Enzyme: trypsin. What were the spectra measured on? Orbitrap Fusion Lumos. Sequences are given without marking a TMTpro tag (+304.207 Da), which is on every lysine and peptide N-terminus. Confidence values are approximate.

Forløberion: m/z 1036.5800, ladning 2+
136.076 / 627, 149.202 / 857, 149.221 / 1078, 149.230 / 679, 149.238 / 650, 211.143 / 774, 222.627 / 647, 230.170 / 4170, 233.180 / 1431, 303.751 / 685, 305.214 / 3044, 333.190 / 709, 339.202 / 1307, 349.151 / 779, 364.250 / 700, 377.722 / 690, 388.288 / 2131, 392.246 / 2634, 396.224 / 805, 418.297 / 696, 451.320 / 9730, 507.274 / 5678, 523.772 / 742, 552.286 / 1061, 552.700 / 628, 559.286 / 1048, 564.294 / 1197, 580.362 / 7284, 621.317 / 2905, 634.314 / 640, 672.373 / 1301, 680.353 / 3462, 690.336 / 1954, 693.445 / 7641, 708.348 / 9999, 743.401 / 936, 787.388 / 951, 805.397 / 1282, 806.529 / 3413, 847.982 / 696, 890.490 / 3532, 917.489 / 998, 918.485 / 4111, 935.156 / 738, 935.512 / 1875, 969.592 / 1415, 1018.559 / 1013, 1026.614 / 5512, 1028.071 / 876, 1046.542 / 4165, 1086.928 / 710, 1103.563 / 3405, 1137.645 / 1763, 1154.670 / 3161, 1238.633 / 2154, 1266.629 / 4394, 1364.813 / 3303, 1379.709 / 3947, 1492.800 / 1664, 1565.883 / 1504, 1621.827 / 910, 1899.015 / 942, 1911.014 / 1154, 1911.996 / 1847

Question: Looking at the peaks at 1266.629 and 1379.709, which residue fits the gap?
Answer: Taking the difference yields 113.080, in agreement with leucine or isoleucine (L/I), residue mass 113.084.

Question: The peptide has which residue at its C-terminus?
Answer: Lysine, written K.

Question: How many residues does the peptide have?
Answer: 14 amino acid residues.

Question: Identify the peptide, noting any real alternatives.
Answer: SDGGSPIQGYIIEK
Confidence: near certain

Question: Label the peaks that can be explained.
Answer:
708.348  b(5)
451.320  y(1)
693.445  y(3)
580.362  y(2)
507.274  b(2)
1026.614  y(6)
1266.629  b(10)
1046.542  b(8)
918.485  b(7)
1379.709  b(11)
890.490  a(7)
680.353  a(5)
806.529  y(4)
1103.563  b(9)
1364.813  y(9)
1154.670  y(7)
305.214  intact tag
621.317  b(4)
392.246  b(1)
1238.633  a(10)
690.336  b(5)-H2O
1137.645  y(7)-NH3
1492.800  b(12)
1565.883  y(12)
969.592  y(5)
339.202  internal PIQ
672.373  internal PIQGYI
805.397  b(6)
564.294  b(3)
559.286  internal PIQGY
787.388  b(6)-H2O
1621.827  b(13)
1028.071  prec-NH3++
396.224  internal PIQG
349.151  internal QGY
211.143  internal PI
364.250  a(1)
136.076  imm. Y

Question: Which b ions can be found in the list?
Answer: b1, b2, b3, b4, b5, b6, b7, b8, b9, b10, b11, b12 and b13.

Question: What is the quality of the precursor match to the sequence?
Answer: The calculated m/z is 1036.5796, so the error is +0.4 ppm.